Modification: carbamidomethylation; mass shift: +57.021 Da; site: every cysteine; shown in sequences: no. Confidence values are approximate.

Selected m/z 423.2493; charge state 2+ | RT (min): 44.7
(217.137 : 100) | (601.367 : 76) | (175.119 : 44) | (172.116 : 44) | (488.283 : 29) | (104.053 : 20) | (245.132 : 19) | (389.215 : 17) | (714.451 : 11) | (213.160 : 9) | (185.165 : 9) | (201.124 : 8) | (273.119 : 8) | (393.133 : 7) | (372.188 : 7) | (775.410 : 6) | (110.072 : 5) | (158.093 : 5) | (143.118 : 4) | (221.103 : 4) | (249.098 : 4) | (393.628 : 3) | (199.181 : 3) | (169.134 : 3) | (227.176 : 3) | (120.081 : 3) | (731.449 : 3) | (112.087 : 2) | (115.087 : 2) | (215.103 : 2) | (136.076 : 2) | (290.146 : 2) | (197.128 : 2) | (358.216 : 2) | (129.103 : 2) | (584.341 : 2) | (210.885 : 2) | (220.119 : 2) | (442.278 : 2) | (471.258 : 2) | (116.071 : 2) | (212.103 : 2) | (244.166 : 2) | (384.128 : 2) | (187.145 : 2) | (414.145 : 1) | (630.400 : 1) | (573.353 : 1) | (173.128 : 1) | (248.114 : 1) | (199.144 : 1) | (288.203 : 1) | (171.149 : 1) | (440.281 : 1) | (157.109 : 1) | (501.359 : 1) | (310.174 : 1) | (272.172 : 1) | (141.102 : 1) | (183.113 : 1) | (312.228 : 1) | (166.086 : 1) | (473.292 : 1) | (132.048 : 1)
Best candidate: MILVVDR
Conf.: 0.99
Other candidates: n/a
Modifications: none; Formula: C37H68N10O10S; Precursor mass error: -0.0 ppm; Bond coverage: 6 of 6; Observed mass: 844.484 Da
Annotated peaks: y1 (175.119); y2 (290.146); y3 (389.215); y4 (488.283); y5 (601.367); y6 (714.451); b2 (245.132); b3 (358.216); y1-H2O (157.109); y1-NH3 (158.093); y2-NH3 (273.119); y3-NH3 (372.188); y4-NH3 (471.258); y5-NH3 (584.341); a2 (217.137); int(VV-CO) (171.149); int(LV-CO) (185.165); int(VV) (199.144); int(IL-CO) (199.181); int(LV) (213.160); int(VD) (215.103); int(IL) (227.176); int(LVV) (312.228); M immonium (104.053); R-NH3 immonium (112.087)

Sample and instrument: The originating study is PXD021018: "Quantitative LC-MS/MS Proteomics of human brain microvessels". Sample species: Homo sapiens. Recorded for this sample: material: brain microvessels; extract: tryptic peptides (FASP). The digest was prepared with trypsin. Tandem mass spectra were obtained on Q Exactive HF by means of HCD fragmentation.